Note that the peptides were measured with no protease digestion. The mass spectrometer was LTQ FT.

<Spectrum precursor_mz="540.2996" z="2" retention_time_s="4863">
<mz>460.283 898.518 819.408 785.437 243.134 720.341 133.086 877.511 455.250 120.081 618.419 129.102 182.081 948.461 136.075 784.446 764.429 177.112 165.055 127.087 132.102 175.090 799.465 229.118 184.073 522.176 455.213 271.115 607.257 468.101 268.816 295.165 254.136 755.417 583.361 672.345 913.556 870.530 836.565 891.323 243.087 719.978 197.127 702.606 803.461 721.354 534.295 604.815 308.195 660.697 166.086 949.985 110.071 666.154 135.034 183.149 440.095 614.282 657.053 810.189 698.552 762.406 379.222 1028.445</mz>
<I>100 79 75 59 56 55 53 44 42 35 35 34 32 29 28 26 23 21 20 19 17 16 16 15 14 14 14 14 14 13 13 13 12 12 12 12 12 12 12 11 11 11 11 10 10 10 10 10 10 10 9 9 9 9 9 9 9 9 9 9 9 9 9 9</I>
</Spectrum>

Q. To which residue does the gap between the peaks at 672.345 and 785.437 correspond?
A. Here the gap is 113.092, a match for leucine or isoleucine (L/I) with its residue mass of 113.084.

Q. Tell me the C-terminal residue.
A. Residue: tyrosine (Y).

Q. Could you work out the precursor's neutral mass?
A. It is 1078.585 Da, since (m/z − 1.00728) × 2 gives that value.

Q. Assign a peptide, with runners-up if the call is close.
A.
1. AMIARELLY	99%

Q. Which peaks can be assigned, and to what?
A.
mz,ion
182.08,y1
295.17,y2
764.43,y6
877.51,y7
672.35,b6
785.44,b7
898.52,b8
175.09,a2
136.08,imm(Y)

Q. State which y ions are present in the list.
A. y1, y2, y6 and y7.